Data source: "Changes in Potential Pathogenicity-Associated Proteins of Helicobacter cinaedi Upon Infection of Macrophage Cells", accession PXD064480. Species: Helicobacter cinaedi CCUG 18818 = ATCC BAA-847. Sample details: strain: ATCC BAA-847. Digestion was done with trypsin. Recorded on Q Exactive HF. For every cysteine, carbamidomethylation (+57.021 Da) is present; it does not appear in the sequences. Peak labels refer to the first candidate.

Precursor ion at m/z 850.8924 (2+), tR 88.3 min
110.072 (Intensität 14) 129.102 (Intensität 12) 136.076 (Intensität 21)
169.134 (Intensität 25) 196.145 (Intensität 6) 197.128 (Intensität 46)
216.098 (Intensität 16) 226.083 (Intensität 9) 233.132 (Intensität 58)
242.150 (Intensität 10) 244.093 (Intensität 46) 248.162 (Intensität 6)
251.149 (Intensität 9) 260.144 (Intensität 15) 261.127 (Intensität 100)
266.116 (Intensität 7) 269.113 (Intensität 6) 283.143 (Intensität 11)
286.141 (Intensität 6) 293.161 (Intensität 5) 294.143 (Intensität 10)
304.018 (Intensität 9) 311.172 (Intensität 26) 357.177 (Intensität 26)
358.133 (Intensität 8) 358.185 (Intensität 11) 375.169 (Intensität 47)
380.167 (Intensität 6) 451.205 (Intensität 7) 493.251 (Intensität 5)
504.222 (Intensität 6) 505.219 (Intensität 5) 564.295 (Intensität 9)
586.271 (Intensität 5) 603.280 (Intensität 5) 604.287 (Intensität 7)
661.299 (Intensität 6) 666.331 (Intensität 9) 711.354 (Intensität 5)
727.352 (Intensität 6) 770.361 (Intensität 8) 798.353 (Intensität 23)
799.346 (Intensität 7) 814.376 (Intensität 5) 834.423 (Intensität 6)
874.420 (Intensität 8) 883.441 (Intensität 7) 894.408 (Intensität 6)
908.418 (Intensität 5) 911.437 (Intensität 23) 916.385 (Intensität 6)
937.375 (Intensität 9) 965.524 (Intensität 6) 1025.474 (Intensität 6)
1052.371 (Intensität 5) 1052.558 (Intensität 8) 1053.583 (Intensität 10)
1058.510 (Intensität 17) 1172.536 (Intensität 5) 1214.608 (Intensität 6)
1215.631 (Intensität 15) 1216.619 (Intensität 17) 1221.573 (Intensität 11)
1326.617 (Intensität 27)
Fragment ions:
m/z 269.113: y2 +YS
m/z 666.331: y5 +HLF
m/z 908.418: y7 +NQ
m/z 1326.617: y11
m/z 261.127: b2 +M(ox)L
m/z 375.169: b3 +N
m/z 1172.536: b10
m/z 197.128: b2-CH4SO
m/z 311.172: b3-CH4SO
m/z 233.132: a2
m/z 380.167: int(NQH)
m/z 451.205: int(ANQH)
m/z 493.251: int(NQHL)
m/z 110.072: H immonium
m/z 136.076: Y immonium
Peptide matches:
- M(ox)LNPSYANQHLFYS [90%]
Mods: oxidation on M1 | Elemental formula: C77H109N19O23S | Explained intensity: 43% | Bonds covered: 6 of 13 | Protein: Acetyl-coenzyme A carboxylase carboxyl transferase subunit beta (accD, A0AAI8MPN7) | Position in protein: 278-291 | Precursor neutral mass: 1699.770 Da | Order not shown by the fragments: M1-L2, P4-A7, N8-Q9, L11-F12, Y13-S14